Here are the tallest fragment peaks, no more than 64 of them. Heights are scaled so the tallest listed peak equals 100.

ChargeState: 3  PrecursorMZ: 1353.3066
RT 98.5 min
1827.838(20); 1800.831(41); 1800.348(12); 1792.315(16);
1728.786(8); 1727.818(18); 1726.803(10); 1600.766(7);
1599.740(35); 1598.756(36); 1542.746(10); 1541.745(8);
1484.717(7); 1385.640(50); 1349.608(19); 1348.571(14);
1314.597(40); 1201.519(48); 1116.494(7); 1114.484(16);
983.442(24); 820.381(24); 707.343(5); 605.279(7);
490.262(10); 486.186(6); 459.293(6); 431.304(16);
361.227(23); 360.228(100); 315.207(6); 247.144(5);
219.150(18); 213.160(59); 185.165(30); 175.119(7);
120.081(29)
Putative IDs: {"LVFVPEGSDEKTEFEVYNFTGAGGVALSMYNTDESVR": "secure, 99%"}
Modified residues: none; Chemical formula: C180H269N43O62S; Mass error: +1.0 ppm; Bonds covered: 16 of 36; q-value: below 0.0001; Protein match: Isocitrate dehydrogenase [NADP] (LOC101268602, A0A3Q7E8I1); Residues: 156-192; Organism: Solanum lycopersicum; Order taken from the database: L1-V2, P5-F19, G21-A22, N31-D33, E34-V36
What each peak is: 175.119 y_1, 490.262 y_4, 820.381 y_7, 983.442 y_8, 1114.484 y_9, 1201.519 y_10, 1314.597 y_11, 1385.640 y_12, 1484.717 y_13, 1541.745 y_14, 1598.756 y_15, 1726.803 y_17, 1827.838 y_18, 213.160 b_2, 360.228 b_3, 459.293 b_4, 707.343 b_13-H2O²⁺, 185.165 a_2, 431.304 a_4, 219.150 internal VF-CO, 247.144 internal VF, 486.186 internal PEGSD, 120.081 Imm-F, 1542.746 y_14+i, 1727.818 y_17+i

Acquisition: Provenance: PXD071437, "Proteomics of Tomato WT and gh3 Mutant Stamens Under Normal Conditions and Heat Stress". The sample is from Solanum lycopersicum. Sample details: strain: Micro-Tom; material: stamens from 10 mm floral buds. The digesting enzyme was trypsin. Instrument | Q Exactive.